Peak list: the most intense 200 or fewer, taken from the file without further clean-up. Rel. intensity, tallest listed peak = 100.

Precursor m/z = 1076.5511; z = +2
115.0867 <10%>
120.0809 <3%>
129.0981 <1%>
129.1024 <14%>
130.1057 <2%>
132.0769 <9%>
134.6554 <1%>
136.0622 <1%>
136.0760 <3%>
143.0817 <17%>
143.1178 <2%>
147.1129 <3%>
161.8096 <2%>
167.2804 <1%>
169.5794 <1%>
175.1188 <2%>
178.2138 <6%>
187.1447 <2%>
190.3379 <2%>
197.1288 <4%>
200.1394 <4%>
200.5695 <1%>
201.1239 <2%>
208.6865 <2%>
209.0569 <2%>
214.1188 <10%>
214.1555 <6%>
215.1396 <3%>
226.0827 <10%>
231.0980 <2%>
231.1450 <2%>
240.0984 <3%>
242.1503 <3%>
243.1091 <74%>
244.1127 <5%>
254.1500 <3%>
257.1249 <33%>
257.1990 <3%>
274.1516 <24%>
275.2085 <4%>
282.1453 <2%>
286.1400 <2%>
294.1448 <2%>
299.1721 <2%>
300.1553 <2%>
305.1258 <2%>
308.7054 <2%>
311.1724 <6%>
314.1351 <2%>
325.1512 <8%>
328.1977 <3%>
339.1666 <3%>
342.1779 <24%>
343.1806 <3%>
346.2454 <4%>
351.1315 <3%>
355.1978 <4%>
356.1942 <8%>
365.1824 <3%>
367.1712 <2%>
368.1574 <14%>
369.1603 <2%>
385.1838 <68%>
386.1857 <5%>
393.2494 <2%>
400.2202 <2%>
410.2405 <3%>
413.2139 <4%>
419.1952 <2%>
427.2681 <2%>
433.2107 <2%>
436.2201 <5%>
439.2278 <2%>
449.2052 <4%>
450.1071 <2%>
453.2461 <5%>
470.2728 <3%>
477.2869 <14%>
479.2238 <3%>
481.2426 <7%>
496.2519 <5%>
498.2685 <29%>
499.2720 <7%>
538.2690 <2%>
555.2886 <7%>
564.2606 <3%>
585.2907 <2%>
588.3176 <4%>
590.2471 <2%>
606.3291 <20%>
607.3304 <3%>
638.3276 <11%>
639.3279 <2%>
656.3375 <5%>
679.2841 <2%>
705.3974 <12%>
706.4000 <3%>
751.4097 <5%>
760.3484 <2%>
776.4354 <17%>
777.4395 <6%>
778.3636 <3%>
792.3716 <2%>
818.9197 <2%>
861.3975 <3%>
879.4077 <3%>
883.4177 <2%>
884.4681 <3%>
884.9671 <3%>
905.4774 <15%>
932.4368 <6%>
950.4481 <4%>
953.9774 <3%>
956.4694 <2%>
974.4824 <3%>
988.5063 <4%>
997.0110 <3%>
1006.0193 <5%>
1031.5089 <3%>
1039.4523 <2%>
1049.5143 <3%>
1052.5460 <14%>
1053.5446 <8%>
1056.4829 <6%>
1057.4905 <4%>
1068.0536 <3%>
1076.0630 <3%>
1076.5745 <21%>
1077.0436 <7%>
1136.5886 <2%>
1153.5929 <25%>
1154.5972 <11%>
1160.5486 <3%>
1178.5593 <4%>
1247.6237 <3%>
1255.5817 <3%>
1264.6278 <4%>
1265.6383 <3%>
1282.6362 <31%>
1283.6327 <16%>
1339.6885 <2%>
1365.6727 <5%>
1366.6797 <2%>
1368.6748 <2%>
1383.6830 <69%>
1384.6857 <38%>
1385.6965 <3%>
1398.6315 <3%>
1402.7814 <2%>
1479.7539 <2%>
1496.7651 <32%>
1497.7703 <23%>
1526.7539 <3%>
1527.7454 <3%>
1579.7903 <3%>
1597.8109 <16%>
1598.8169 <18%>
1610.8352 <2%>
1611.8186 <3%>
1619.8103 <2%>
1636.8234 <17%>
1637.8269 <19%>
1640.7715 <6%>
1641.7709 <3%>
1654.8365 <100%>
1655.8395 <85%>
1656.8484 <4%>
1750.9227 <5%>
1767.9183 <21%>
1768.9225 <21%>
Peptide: [Acetyl]-VN[Deamidated]QIGTLTETFEAVEMAKK
Match probability: 95%
PTMs: acetylation on the N-terminus and deamidation on N2
Precursor mass error: +5.0 ppm
Explained intensity: 53%
Bond coverage: 16 of 18
Precursor neutral mass: 2151.088 Da
Order taken from the database: V1-Q3
Annotated peaks: [(120.0809, "imm. F"), (129.1024, "y1-18"), (130.1057, "y1-18 13C"), (147.1129, "y1"), (187.1447, "internal-TL-28"), (197.1288, "internal-TL-18"), (200.1394, "internal-AK"), (214.1555, "internal-QI-28"), (215.1396, "internal-TL"), (231.0980, "internal-TE"), (242.1503, "internal-QI"), (257.1990, "y2-18"), (275.2085, "y2"), (282.1453, "internal-EAV-18"), (299.1721, "internal-QIG"), (300.1553, "internal-EAV"), (346.2454, "y3"), (400.2202, "internal-QIGT"), (449.2052, "internal-TFEA"), (477.2869, "y4"), (588.3176, "y5-18"), (606.3291, "y5"), (607.3304, "y5 13C"), (705.3974, "y6"), (706.4000, "y6 13C"), (776.4354, "y7"), (777.4395, "y7 13C"), (818.9197, "y15-18(2+)"), (884.4681, "y16(2+)"), (884.9671, "y16(2+) 13C"), (905.4774, "y8"), (997.0110, "y18-18(2+)"), (1052.5460, "y9"), (1053.5446, "y9 13C"), (1153.5929, "y10"), (1154.5972, "y10 13C"), (1247.6237, "b11"), (1264.6278, "y11-18"), (1265.6383, "y11-18 13C"), (1282.6362, "y11"), (1283.6327, "y11 13C"), (1365.6727, "y12-18"), (1366.6797, "y12-18 13C"), (1383.6830, "y12"), (1384.6857, "y12 13C"), (1385.6965, "y12 13C2"), (1479.7539, "y13-17"), (1496.7651, "y13"), (1497.7703, "y13 13C"), (1597.8109, "y14"), (1598.8169, "y14 13C"), (1636.8234, "y15-18"), (1637.8269, "y15-18 13C"), (1654.8365, "y15"), (1655.8395, "y15 13C"), (1656.8484, "y15 13C2"), (1767.9183, "y16"), (1768.9225, "y16 13C")]

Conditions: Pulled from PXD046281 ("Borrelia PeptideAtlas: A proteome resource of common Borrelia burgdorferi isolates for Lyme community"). The sample was taken from Borreliella burgdorferi. Recorded for this sample: run type: fraction series; strain: B31-5A4; extract: total proteome, high pH reversed-phase fractionation; fraction: fraction 3.